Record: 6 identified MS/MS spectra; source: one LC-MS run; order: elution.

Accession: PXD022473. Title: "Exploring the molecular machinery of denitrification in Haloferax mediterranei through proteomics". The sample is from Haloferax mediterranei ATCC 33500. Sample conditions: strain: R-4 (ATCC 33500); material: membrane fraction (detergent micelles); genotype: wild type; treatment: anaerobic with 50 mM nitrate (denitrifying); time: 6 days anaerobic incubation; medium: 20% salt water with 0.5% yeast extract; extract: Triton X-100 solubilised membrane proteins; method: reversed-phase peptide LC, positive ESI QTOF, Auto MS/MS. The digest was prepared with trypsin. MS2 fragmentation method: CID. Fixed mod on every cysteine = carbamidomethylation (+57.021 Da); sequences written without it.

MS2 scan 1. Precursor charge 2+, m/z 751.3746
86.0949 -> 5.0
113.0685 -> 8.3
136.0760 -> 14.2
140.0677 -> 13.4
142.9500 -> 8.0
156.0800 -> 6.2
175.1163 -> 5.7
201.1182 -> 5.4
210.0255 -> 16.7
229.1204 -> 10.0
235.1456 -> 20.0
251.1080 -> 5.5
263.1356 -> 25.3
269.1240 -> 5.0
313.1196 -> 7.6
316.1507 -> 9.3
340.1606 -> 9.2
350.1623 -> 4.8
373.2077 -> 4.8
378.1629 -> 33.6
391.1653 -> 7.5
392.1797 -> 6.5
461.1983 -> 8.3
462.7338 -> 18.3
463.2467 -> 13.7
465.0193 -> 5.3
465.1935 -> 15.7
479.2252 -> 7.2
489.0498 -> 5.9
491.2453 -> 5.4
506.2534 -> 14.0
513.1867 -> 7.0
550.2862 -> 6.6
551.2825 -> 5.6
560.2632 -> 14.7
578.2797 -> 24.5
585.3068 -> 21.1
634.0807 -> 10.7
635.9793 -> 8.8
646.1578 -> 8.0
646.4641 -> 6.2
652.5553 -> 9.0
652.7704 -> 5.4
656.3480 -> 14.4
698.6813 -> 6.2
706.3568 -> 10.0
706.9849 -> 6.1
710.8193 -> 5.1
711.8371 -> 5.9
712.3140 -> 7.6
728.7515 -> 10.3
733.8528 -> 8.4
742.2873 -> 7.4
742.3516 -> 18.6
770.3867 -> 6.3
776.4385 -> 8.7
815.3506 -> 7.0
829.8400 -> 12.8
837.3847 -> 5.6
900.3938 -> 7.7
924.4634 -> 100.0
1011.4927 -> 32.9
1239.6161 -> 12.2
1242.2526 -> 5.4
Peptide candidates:
  YVDLSPGNAPQNAR (confident, 99%)
Matched peaks: immonium L/I at 86.09, immonium Y at 136.08, y1 at 175.12, a2 at 235.15, b2 at 263.14, PGN internal at 269.12, DLS internal at 316.15, PQN internal at 340.16, b3 at 378.16, y9++ at 462.73, b4 at 491.25, y10++ at 506.25, a5 at 550.29, b5-H2O at 560.26, b5 at 578.28, y5 at 585.31, y6 at 656.35, y7 at 770.39, b9-NH3 at 900.39, y9 at 924.46, y10 at 1011.49, y12 at 1239.62

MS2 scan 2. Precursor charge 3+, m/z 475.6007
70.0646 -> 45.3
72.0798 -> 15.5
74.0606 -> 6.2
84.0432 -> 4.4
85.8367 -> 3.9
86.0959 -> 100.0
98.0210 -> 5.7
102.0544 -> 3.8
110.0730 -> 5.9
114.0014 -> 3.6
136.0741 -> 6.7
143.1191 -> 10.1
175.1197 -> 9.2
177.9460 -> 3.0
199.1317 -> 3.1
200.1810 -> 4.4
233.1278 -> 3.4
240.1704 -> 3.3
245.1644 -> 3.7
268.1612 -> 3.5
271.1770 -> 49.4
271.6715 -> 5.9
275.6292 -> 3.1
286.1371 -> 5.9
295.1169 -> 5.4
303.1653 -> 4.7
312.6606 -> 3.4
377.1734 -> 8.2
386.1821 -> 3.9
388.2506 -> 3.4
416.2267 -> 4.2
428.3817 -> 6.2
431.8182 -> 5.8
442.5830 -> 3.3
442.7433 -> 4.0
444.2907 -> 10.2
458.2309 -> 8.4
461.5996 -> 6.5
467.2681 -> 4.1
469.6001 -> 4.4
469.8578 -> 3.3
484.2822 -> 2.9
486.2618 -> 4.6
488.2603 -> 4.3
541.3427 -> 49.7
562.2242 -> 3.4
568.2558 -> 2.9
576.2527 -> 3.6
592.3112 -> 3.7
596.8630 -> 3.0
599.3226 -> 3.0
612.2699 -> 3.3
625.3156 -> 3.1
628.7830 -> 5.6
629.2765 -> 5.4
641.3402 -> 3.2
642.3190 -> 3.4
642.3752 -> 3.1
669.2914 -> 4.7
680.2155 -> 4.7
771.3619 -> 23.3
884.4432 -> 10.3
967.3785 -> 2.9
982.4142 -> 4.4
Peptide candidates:
  RVDSPSELPAVVR (confident, 99%)
Matched peaks: immonium P at 70.06, immonium V at 72.08, immonium E-H2O at 84.04, immonium L/I at 86.10, immonium E at 102.05, y1 at 175.12, y5++ at 271.18, b6-H2O++ at 312.66, b7-H2O++ at 377.17, b7++ at 386.18, y4 at 444.29, b4 at 458.23, p-H2O+++ at 469.60, y9++ at 484.28, y5 at 541.34, b6 at 642.32, b7 at 771.36, b8 at 884.44

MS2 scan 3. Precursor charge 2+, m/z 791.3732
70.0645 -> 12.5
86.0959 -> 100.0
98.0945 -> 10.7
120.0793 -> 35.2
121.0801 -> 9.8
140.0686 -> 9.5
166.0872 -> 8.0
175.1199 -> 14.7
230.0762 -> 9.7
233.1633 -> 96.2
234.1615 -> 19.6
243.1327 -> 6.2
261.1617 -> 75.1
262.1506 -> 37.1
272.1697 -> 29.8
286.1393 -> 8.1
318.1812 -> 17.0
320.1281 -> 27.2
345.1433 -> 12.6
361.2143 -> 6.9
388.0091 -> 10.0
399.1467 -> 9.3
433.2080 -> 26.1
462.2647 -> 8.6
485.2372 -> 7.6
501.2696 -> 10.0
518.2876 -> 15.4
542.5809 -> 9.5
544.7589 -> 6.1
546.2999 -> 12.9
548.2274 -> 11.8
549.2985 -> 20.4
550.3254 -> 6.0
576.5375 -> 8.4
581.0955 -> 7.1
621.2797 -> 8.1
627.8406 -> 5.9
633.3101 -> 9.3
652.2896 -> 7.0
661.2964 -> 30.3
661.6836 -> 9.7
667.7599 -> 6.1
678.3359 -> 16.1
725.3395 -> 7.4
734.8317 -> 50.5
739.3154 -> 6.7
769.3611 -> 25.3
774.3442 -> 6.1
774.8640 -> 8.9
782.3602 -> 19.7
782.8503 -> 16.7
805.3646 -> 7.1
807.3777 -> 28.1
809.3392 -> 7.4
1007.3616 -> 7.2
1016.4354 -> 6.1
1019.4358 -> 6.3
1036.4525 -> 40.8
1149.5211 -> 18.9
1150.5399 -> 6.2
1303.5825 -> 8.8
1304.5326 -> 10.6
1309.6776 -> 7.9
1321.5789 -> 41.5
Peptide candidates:
  IFGDLDNEESTVSR (confident, 99%)
Matched peaks: immonium L/I at 86.10, immonium F at 120.08, y1 at 175.12, DN internal at 230.08, a2 at 233.16, b2 at 261.16, y2 at 262.15, GDL internal at 286.14, b3 at 318.18, y3 at 361.21, b4 at 433.21, y4 at 462.26, b5 at 546.30, y5 at 549.30, y12-H2O++ at 652.29, y12++ at 661.30, y6 at 678.34, y13++ at 734.83, p-H2O++ at 782.36, p-NH3++ at 782.85, y7 at 807.38, b9-NH3 at 1016.44, y9-NH3 at 1019.44, y9 at 1036.45, y10 at 1149.52, b12-NH3 at 1303.58, y12 at 1321.58

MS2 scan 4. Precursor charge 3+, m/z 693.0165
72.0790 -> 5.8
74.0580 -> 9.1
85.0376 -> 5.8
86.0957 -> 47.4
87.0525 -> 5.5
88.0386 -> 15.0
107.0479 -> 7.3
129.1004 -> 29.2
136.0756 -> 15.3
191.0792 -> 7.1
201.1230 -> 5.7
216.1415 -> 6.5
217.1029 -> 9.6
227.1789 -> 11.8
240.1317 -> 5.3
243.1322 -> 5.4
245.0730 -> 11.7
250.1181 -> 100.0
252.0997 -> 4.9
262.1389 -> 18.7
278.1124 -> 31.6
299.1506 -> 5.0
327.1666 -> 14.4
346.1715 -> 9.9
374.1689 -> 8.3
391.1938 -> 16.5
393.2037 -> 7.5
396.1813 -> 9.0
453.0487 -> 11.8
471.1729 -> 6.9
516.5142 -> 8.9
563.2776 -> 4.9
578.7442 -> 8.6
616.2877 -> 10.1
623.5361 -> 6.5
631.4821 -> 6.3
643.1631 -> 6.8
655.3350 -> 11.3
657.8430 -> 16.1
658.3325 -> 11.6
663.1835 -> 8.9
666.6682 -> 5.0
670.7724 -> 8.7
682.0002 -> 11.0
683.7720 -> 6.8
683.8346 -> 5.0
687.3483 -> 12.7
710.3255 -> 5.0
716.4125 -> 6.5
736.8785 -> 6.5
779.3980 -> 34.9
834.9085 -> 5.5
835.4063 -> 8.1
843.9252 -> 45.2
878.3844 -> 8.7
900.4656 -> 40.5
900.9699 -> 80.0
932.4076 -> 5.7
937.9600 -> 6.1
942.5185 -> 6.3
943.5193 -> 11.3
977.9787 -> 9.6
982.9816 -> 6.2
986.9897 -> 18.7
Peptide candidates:
  NYIESGVDEKPEELLVDK (probable, 90%)
Matched peaks: immonium V at 72.08, immonium L/I at 86.10, immonium D at 88.04, y1-H2O at 129.10, immonium Y at 136.08, IE internal at 243.13, a2 at 250.12, y2 at 262.14, b2 at 278.11, b3-NH3 at 374.17, b3 at 391.19, y11++ at 657.84, p-NH3+++ at 687.35, y6 at 716.41, y14++ at 779.40, y15-H2O++ at 834.91, y15-NH3++ at 835.41, y15++ at 843.93, b8 at 878.38, y16++ at 900.47, y16++ isotope at 900.97, y8 at 942.52

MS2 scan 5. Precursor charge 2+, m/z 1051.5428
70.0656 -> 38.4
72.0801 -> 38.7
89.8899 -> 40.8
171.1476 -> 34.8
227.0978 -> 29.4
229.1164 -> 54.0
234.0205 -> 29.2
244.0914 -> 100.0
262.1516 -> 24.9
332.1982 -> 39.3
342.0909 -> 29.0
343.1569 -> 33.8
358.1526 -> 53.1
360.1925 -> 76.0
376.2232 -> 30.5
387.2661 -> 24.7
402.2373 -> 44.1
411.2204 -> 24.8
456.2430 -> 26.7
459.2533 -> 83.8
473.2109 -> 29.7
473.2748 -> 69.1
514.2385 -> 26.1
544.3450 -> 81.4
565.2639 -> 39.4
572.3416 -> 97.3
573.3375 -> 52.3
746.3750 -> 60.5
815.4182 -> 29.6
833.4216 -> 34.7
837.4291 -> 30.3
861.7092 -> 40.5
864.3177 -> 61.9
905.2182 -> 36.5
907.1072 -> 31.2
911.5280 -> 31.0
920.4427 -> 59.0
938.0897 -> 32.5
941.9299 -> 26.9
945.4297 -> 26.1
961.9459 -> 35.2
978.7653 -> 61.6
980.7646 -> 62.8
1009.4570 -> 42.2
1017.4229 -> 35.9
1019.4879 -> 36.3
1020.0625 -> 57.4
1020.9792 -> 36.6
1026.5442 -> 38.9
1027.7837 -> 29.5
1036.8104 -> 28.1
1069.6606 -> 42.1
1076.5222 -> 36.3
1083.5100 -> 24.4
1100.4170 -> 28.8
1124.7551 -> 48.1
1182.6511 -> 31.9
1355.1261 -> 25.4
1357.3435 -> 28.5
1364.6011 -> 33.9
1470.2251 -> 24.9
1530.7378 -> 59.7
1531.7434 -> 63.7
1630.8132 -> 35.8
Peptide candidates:
  LPYVVPELDGVPLYENER (probable, 90%)
Matched peaks: immonium P at 70.07, immonium V at 72.08, b4 at 473.27, a5 at 544.35, b5 at 572.34, y14++ at 815.42, b8 at 911.53, y7 at 920.44, b9 at 1026.54, y9 at 1076.52, b11 at 1182.65, y13 at 1530.74, y13 isotope at 1531.74

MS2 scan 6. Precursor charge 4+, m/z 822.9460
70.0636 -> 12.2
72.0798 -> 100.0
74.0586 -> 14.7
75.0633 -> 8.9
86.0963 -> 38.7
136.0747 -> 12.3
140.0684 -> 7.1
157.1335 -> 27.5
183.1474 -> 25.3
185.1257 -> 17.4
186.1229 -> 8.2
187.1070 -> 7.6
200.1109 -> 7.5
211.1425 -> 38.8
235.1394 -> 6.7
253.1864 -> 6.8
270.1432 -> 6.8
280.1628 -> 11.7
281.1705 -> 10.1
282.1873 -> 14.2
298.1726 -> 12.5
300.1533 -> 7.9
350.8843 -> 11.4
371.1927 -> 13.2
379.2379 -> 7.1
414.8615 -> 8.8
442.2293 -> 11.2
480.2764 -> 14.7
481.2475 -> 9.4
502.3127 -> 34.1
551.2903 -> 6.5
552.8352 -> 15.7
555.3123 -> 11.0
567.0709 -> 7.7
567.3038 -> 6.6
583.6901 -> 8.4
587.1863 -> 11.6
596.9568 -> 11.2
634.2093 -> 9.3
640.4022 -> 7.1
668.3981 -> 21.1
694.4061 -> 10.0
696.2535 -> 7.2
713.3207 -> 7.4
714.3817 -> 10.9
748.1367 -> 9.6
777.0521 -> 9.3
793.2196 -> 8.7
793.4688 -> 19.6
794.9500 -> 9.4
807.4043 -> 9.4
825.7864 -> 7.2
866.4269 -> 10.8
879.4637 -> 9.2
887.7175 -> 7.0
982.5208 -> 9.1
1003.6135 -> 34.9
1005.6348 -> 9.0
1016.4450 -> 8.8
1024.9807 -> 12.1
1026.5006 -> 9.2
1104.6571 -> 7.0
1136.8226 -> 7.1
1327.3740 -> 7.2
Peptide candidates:
  ALDAALLEYGDSLGHVYPLSVTPIVSYILAK (probable, 90%)
Matched peaks: immonium P at 70.06, immonium V at 72.08, y1++ at 74.06, immonium L/I at 86.10, immonium Y at 136.07, a2 at 157.13, PL-CO internal at 183.15, b2 at 185.13, SV internal at 187.11, PL internal at 211.14, PLS-H2O internal at 280.16, PLS internal at 298.17, b3 at 300.15, b4 at 371.19, b5 at 442.23, y9++ at 502.31, y10++ at 552.84, b6 at 555.31, a7 at 640.40, b7 at 668.40, y6 at 694.41, y7 at 793.47, y9 at 1003.61, y10 at 1104.66